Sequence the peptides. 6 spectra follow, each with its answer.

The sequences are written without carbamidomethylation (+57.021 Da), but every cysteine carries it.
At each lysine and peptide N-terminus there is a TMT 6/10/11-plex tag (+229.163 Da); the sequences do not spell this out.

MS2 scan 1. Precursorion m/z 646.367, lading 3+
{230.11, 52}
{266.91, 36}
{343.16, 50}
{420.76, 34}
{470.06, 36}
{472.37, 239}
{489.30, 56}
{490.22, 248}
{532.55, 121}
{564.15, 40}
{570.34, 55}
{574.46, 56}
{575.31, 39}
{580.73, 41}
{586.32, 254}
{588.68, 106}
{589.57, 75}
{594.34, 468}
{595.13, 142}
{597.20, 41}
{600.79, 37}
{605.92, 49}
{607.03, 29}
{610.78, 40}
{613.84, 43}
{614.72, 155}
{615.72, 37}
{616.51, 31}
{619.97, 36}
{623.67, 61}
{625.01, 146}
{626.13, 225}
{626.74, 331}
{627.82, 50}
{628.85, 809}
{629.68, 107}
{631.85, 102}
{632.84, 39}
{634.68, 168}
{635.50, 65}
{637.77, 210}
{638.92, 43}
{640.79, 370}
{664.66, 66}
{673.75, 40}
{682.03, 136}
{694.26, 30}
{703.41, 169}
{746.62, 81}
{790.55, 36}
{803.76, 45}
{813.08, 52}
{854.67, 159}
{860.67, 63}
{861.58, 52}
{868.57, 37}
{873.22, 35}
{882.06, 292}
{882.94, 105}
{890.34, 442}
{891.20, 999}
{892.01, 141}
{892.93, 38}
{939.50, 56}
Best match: SEENTKEEKR
Estimated confidence: 99%
Explained peaks: [(640.79, "precursor-H2O 3+"), (882.06, "b9 2+"), (703.41, "b8 2+"), (625.01, "y6 2+"), (682.03, "y7 2+"), (532.55, "y2"), (588.68, "b9 3+"), (746.62, "y8 2+")]

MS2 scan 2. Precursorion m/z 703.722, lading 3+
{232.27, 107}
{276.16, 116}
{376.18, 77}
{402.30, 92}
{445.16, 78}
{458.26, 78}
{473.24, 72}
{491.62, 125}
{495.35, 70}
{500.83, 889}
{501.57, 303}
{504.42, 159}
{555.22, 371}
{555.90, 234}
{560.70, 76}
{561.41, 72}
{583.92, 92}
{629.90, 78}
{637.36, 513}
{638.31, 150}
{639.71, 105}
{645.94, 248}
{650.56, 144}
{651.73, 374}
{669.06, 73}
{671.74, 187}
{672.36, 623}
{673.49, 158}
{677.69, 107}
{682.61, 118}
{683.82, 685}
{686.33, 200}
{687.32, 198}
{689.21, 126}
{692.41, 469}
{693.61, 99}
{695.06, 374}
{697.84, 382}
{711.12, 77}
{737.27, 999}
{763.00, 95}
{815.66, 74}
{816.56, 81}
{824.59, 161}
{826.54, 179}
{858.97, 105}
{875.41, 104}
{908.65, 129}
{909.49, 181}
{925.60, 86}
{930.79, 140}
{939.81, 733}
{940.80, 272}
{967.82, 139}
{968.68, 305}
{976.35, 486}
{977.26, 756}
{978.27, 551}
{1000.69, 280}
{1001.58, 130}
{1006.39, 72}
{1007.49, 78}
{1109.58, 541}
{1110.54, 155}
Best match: YEDKDGKQPEGR
Estimated confidence: 98%
Explained peaks: [(737.27, "y9 2+"), (500.83, "y7 2+"), (939.81, "b10 2+"), (1109.58, "b5"), (637.36, "b3"), (697.84, "precursor-H2O 3+"), (555.22, "b5 2+"), (1000.69, "y7"), (645.94, "b11 3+"), (826.54, "b8 2+"), (504.42, "b2-H2O"), (1110.54, "b5 isotope"), (638.31, "b3 isotope"), (930.79, "b10-H2O 2+"), (1001.58, "y7 isotope"), (232.27, "y2"), (858.97, "y11 2+"), (875.41, "b9 2+"), (583.92, "b6 2+ or b9 3+"), (458.26, "y4")]

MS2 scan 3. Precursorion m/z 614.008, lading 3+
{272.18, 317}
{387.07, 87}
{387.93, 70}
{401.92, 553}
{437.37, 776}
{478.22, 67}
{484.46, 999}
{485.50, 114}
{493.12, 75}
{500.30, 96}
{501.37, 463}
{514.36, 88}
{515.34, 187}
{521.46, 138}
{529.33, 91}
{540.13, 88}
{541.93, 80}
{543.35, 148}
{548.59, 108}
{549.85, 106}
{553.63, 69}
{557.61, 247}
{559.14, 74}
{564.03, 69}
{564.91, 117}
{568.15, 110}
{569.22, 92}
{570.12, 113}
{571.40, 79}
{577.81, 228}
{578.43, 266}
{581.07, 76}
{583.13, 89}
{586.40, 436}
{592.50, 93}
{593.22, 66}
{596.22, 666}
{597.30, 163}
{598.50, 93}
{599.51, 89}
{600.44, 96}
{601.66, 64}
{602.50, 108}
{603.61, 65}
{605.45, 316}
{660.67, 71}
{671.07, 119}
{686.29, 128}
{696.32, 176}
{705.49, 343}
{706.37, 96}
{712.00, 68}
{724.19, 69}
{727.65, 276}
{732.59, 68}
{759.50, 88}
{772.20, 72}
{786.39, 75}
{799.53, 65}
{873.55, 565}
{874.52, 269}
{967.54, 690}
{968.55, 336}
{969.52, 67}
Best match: TLFNPAPAIADLDPR
Estimated confidence: 99%
Explained peaks: [(484.46, "y9 2+"), (437.37, "b6 2+"), (967.54, "y9"), (873.55, "b6"), (401.92, "b5 2+"), (705.49, "b4"), (968.55, "y9 isotope"), (272.18, "y2"), (727.65, "b12 2+"), (874.52, "b6 isotope"), (577.81, "b9 2+"), (521.46, "b8 2+"), (686.29, "y6"), (671.07, "b11 2+"), (706.37, "b4 isotope"), (500.30, "y4"), (387.07, "y3"), (799.53, "y7")]

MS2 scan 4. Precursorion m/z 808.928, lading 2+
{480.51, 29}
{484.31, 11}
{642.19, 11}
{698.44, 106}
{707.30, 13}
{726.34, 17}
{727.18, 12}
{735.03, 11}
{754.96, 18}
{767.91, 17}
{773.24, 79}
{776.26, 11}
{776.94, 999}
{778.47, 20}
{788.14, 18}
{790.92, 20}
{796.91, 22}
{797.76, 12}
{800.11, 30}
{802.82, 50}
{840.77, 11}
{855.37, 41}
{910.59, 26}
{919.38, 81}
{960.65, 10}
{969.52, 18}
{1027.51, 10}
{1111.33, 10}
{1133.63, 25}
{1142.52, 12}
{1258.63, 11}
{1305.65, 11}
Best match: EM[Oxidation]SNPDITPVLR
Estimated confidence: 90%
Explained peaks: [(698.44, "y6"), (919.38, "b6"), (800.11, "precursor-H2O 2+"), (910.59, "y8"), (1133.63, "b8"), (484.31, "y4")]

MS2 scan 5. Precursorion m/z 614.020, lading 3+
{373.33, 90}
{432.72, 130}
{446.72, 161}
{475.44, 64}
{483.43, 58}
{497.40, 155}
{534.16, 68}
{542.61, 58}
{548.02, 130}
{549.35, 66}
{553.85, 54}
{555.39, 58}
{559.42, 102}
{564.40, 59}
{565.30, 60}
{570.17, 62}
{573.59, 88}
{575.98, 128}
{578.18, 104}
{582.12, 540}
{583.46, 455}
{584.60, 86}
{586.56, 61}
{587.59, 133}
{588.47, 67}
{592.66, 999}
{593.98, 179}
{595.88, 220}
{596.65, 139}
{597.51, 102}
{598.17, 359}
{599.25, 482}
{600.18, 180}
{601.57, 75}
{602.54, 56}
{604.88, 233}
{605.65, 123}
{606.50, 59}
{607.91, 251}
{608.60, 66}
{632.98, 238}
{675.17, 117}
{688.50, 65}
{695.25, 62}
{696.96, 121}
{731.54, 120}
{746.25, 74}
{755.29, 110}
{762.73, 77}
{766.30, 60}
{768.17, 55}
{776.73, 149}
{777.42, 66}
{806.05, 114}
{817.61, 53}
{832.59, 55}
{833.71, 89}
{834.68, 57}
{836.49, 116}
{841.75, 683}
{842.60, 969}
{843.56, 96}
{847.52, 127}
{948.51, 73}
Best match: TKGFTTAVQCLR
Estimated confidence: 99%
Explained peaks: [(583.46, "b7 2+"), (632.98, "b8 2+"), (446.72, "b4 2+"), (497.40, "b5 2+"), (548.02, "b6 2+"), (847.52, "y7"), (696.96, "b9 2+"), (675.17, "y5"), (755.29, "y11 2+"), (373.33, "b3 2+"), (833.71, "b11 2+"), (948.51, "y8"), (688.50, "b2")]

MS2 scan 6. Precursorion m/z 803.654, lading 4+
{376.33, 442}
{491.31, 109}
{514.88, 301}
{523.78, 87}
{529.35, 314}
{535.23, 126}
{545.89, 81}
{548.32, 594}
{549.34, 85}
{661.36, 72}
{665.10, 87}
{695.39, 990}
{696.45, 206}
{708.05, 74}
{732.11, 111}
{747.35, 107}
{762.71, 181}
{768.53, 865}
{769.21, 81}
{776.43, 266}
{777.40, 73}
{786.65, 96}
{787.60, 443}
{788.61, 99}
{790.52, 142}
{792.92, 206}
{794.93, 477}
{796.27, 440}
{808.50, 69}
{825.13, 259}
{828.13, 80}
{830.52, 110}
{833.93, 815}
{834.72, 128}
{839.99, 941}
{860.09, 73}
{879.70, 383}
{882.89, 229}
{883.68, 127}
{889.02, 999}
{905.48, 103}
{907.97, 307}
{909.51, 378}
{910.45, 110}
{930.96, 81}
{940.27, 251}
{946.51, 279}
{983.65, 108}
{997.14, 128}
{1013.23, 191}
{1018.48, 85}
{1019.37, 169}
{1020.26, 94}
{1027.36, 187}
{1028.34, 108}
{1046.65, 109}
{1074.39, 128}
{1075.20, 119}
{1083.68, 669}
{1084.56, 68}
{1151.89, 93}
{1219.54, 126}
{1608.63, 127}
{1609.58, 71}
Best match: TCVADENAENCDKSIHTLFGDK
Estimated confidence: 99%
Explained peaks: [(889.02, "b19 3+"), (695.39, "y4"), (839.99, "b18 3+"), (768.53, "b16 3+"), (1083.68, "b15 2+"), (548.32, "y3"), (376.33, "y1"), (909.51, "y6"), (907.97, "y20 3+ or b20 3+"), (776.43, "b5"), (940.27, "y12 2+"), (696.45, "y4 isotope"), (1027.36, "b14 2+"), (1019.37, "b7"), (790.52, "y5-H2O"), (997.14, "y13 2+"), (1608.63, "b12"), (1219.54, "b9"), (732.11, "y15 3+"), (910.45, "y6 isotope"), (491.31, "y2"), (1046.65, "y7"), (983.65, "b13 2+"), (747.35, "b11 2+"), (905.48, "b6"), (1020.26, "b7 isotope"), (1151.89, "b16 2+"), (523.78, "y7 2+"), (665.10, "y13 3+"), (549.34, "y3 isotope"), (930.96, "y12-H2O 2+"), (545.89, "b8 2+"), (708.05, "y14 3+"), (860.09, "y11 2+"), (777.40, "b5 isotope"), (661.36, "b4"), (1609.58, "b12 isotope"), (808.50, "y5")]

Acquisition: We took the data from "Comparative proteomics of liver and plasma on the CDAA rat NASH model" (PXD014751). Species: Rattus norvegicus. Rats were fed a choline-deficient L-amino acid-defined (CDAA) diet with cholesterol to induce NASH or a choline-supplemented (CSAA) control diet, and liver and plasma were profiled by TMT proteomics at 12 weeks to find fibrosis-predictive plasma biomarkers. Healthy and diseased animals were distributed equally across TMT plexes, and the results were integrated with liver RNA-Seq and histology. Recorded for this sample: strain: Han Wistar (RjHan:WI); time: 12 weeks on diet; diet: CDAA and CSAA animals mixed in one TMT plex. The proteins had been digested by trypsin. Instrument used: Orbitrap Fusion Lumos. Fragmentation used: CID. Fragment tolerance: 0.5 m/z.